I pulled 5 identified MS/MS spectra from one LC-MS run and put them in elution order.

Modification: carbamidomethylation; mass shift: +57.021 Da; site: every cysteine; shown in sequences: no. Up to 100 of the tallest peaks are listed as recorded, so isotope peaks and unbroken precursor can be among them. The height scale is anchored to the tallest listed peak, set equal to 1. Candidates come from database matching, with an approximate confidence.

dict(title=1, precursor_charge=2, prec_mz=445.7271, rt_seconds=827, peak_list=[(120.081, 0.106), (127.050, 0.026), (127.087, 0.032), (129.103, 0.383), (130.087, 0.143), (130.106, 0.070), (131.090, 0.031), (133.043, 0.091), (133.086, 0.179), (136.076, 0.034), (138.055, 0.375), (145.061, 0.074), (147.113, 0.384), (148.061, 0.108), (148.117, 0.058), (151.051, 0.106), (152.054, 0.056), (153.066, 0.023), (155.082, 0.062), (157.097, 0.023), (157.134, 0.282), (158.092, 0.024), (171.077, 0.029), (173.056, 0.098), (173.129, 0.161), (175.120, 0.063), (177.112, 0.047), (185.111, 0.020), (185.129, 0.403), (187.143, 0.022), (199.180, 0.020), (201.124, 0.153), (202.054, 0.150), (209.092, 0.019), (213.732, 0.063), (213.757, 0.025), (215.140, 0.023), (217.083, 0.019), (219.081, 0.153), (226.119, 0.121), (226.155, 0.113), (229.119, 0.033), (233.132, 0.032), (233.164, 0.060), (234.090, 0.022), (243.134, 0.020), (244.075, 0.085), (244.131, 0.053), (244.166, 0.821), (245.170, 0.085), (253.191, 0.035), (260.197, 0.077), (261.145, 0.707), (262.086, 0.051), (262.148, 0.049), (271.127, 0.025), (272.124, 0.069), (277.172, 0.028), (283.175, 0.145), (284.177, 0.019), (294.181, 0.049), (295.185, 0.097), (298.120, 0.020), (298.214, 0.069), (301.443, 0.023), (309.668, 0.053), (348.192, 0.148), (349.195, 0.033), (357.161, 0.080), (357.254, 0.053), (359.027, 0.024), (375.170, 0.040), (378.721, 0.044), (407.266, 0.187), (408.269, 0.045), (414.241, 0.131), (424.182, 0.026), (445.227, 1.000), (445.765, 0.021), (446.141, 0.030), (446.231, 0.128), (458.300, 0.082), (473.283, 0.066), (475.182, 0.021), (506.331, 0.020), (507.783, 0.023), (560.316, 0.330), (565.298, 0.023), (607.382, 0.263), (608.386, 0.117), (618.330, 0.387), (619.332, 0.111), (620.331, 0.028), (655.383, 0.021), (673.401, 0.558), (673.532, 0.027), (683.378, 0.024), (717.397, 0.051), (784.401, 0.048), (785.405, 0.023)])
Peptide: DGVCTIPK via the M+1 peak
How sure: 0.99
Interpreted peaks: y_1 147.11; y_2 244.17; y_3 357.25; y_4 458.30; y_5 618.33; y_5(2+) 309.67; y_6 717.40; b_2 173.06; b_3 272.12; y_1-H2O 129.10; y_1-NH3 130.09; y_2-H2O 226.16; a_2 145.06; a_3 244.13; precursor(2+) 445.23; CTI-H2O internal 357.16; CTI internal 375.17; immonium C(cam) 133.04; y_1-H2O+i 130.11; y_1-NH3+i 131.09; y_1+i 148.12; y_2+i 245.17; y_5+i 619.33; y_5+2i 620.33

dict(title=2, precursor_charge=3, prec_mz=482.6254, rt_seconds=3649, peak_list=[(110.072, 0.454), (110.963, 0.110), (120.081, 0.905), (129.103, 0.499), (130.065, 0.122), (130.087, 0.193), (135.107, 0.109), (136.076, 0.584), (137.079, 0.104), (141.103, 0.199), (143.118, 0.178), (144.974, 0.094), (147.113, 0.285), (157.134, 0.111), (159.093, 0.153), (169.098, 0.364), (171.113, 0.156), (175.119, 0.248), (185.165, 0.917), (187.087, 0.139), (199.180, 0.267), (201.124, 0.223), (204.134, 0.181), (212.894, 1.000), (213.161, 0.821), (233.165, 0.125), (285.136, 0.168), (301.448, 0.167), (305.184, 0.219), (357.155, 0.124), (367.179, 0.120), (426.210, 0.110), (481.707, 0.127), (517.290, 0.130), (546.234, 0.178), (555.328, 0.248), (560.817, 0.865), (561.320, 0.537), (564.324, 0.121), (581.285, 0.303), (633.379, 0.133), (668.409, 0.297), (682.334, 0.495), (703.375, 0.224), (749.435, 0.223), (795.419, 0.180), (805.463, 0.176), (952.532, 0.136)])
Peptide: VLIPAFHIHLTGK
How sure: 0.99
Interpreted peaks: y_1 147.11; y_2 204.13; y_3 305.18; y_5 555.33; y_6 668.41; y_7 805.46; y_8 952.53; y_10(2+) 560.82; b_2 213.16; y_1-H2O 129.10; y_1-NH3 130.09; y_4-NH3(2+) 201.12; a_2 185.17; PA-CO internal 141.10; PA internal 169.10; FH internal 285.14; immonium H 110.07; immonium F 120.08; y_10(2+)+i 561.32

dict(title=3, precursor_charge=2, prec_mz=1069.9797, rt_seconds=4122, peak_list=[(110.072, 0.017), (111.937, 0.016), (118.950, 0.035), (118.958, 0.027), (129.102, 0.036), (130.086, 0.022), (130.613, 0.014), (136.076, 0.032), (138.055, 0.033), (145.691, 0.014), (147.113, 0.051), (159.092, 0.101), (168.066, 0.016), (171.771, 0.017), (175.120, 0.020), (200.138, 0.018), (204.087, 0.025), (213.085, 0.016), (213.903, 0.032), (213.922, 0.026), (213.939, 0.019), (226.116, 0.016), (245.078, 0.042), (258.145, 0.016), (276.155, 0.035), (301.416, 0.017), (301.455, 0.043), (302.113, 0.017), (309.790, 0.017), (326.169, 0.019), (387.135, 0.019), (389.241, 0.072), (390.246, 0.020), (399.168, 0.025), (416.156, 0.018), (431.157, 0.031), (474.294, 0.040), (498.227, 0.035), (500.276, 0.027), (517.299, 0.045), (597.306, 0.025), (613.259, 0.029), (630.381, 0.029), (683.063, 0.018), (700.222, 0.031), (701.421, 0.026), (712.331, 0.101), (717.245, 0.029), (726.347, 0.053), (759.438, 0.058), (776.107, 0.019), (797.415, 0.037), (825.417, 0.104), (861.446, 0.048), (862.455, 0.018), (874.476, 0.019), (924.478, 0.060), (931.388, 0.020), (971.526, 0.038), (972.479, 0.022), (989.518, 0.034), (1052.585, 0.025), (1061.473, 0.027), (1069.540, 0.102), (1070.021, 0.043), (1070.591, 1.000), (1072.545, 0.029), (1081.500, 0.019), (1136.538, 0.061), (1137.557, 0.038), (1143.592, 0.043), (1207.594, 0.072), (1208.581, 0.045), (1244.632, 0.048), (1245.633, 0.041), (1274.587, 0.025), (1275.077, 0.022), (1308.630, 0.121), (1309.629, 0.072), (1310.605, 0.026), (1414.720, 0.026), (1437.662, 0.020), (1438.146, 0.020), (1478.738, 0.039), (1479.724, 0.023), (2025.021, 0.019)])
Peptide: DEWDNGLTAM[Oxidation]QCALQLEK via the M+1 peak
How sure: 0.99
Interpreted peaks: y_1 147.11; y_2 276.16; y_3 389.24; y_4 517.30; y_5 630.38; y_6 701.42; y_7 861.45; y_8 989.52; y_9 1136.54; y_10 1207.59; y_11 1308.63; y_13 1478.74; b_2 245.08; b_3 431.16; b_6 717.25; b_8 931.39; y_1-H2O 129.10; y_1-NH3 130.09; y_2-H2O 258.15; y_4-NH3 500.28; y_8-NH3 972.48; y_9-CH4SO 1072.55; y_10-CH4SO 1143.59; y_11-CH4SO 1244.63; b_6-NH3 700.22; WDN internal 416.16; immonium W 159.09; y_3+i 390.25; y_7+i 862.46; y_11-CH4SO+i 1245.63; y_11+i 1309.63

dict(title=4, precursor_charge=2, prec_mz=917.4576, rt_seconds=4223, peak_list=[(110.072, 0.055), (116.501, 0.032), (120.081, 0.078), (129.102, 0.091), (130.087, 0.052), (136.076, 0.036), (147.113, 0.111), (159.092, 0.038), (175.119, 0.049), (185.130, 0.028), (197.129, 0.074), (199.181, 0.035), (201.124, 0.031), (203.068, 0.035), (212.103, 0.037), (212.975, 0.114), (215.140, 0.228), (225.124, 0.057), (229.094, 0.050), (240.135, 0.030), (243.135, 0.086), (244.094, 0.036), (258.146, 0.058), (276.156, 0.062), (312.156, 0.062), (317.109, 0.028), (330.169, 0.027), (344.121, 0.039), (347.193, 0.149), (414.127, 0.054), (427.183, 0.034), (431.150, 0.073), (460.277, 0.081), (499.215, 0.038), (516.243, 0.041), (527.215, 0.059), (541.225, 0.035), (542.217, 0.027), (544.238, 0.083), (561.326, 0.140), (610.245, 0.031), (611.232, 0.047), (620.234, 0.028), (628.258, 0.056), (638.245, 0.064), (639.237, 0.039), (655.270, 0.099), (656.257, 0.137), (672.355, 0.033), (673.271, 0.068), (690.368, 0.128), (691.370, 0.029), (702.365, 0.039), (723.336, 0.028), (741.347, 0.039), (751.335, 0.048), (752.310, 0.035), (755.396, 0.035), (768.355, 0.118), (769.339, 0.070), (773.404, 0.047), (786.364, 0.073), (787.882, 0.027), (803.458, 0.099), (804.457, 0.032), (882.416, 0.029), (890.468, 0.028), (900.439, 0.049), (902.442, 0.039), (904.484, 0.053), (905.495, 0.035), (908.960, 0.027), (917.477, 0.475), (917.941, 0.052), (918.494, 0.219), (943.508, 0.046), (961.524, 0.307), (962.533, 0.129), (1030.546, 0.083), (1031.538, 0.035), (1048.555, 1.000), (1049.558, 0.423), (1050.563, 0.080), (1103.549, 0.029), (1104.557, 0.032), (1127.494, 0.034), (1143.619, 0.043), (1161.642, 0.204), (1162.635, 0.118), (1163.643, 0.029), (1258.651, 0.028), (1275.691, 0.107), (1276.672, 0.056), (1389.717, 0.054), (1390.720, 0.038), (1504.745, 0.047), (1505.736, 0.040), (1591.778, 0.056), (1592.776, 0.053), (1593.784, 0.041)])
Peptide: ELSDNNISGTLETLAEK
How sure: 0.99
Interpreted peaks: y_1 147.11; y_2 276.16; y_3 347.19; y_4 460.28; y_5 561.33; y_6 690.37; y_7 803.46; y_9 961.52; y_10 1048.56; y_11 1161.64; y_12 1275.69; y_13 1389.72; y_14 1504.75; y_15 1591.78; b_2 243.14; b_3 330.17; b_6 673.27; b_7 786.36; y_1-H2O 129.10; y_1-NH3 130.09; y_2-H2O 258.15; y_6-H2O 672.36; y_9-H2O 943.51; y_10-H2O 1030.55; y_11-H2O 1143.62; y_12-NH3 1258.65; y_15-NH3(2+) 787.88; b_2-H2O 225.12; b_3-H2O 312.16; b_4-H2O 427.18; b_5-H2O 541.23; b_5-NH3 542.22; b_6-H2O 655.27; b_6-NH3 656.26; b_7-H2O 768.36; b_7-NH3 769.34; a_2 215.14; precursor-NH3(2+) 908.96; LA internal 185.13; LS internal 201.12; SD internal 203.07; NN internal 229.09; SDN internal 317.11; DNN internal 344.12; SDNN internal 431.15; y_6+i 691.37; y_7+i 804.46; y_9+i 962.53; y_10+i 1049.56; y_10+2i 1050.56; y_13+i 1390.72; y_14+i 1505.74; y_15+i 1592.78; y_15+2i 1593.78

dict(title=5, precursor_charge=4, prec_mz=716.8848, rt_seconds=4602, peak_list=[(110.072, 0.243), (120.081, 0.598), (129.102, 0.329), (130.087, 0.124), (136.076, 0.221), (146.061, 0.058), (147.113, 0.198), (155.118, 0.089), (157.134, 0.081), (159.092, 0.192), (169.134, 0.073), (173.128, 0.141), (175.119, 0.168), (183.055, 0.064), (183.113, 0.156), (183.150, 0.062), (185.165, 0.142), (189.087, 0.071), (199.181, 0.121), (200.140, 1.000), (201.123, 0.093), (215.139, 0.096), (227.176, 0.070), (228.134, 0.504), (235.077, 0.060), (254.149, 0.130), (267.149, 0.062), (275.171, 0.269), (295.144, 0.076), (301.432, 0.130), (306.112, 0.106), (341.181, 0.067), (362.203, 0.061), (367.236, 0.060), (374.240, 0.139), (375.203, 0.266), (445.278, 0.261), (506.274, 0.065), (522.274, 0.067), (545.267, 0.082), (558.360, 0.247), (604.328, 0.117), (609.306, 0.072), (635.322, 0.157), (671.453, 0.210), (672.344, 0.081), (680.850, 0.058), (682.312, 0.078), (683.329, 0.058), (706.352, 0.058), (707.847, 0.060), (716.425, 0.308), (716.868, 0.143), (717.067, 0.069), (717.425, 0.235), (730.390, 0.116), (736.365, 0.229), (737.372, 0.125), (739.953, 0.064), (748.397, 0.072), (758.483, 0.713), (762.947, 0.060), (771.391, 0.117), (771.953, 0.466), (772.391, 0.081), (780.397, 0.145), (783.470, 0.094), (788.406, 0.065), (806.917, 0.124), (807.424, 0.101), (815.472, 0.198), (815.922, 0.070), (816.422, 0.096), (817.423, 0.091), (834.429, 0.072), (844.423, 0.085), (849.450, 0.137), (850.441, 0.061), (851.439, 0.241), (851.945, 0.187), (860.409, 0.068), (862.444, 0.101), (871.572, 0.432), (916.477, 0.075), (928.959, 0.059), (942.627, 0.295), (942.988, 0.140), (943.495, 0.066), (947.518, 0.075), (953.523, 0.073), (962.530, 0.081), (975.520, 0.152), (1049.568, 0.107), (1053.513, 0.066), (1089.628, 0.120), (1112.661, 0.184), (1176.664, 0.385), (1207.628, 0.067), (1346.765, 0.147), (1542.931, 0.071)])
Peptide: VVHLLNDQHM[Oxidation]GVVTAAISLITCLSQK via the M+1 peak
How sure: 0.90
Interpreted peaks: y_1 147.11; y_2 275.17; y_3 362.20; y_5 635.32; y_6 736.37; y_7 849.45; y_8 962.53; y_9 1049.57; b_14(2+) 780.40; b_15(2+) 815.92; b_16(2+) 851.44; y_1-H2O 129.10; y_1-NH3 130.09; b_14-H2O(2+) 771.39; b_15-H2O(2+) 806.92; b_18-NH3(2+) 942.99; immonium H 110.07; y_6+i 737.37; b_15-H2O(2+)+i 807.42; b_15(2+)+i 816.42; b_16(2+)+i 851.95; b_18-NH3(2+)+i 943.50

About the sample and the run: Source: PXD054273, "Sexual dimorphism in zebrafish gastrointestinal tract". Species sampled: Danio rerio. GI tract homogenized in 1% SDS with sonication; proteins run ~2 cm into 12% SDS-PAGE, in-gel reduction, alkylation and trypsin digestion; peptides extracted with formic acid/acetonitrile; label-free LC-MS/MS on Q Exactive HF. Sample conditions: material: gastrointestinal tract. Protein cleavage by trypsin. How were the spectra acquired? On Q Exactive HF, using HCD.